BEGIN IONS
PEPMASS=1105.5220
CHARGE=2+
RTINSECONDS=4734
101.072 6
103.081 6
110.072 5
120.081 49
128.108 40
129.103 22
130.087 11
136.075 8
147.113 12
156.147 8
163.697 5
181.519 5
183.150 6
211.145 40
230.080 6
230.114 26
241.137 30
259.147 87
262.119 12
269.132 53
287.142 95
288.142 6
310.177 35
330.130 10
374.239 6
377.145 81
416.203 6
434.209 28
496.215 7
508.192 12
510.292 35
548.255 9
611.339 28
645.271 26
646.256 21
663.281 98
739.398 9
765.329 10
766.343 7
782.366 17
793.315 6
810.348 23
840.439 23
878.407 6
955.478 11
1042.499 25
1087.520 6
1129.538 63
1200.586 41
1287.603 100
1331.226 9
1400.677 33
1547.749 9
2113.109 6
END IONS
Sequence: (+26.02)-LM(+15.99)FNDFLSASSDTQTSLYK
Estimated probability: 0.85
Precursor error: +2.1 ppm; Bonds covered: 16 of 18; Organism: Homo sapiens; Residues whose order the peaks leave open: L1-M2, S16-L17
Ion assignments: y1 = 147.113; y2 = 310.177; y4 = 510.292; y5 = 611.339; y6 = 739.398; y7 = 840.439; y8 = 955.478; y9 = 1042.499; y10 = 1129.538; y11 = 1200.586; y12 = 1287.603; y13 = 1400.677; y14 = 1547.749; b2 = 287.142; b3 = 434.209; b4 = 548.255; b5 = 663.281; b6 = 810.348; y1-H2O = 129.103; y1-NH3 = 130.087; b2-H2O = 269.132; b3-H2O = 416.203; b5-H2O = 645.271; b5-NH3 = 646.256; b6-NH3 = 793.315; a2 = 259.147; int. TQ = 230.114; int. FN = 262.119; int. FND = 377.145; imm Q = 101.072; imm F = 120.081; imm Y = 136.075

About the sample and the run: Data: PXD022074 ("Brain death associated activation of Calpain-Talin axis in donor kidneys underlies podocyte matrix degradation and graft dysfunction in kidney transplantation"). The sample originates from Homo sapiens. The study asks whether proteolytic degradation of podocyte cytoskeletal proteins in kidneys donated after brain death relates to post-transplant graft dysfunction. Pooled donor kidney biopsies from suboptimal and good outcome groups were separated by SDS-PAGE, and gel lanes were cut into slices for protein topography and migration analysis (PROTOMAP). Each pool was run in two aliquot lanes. Sample conditions: run type: fraction series; material: kidney cortex biopsy, pooled; fraction: gel slice 13. Enzymatic digestion was performed using trypsin. Acquired on Q Exactive HF.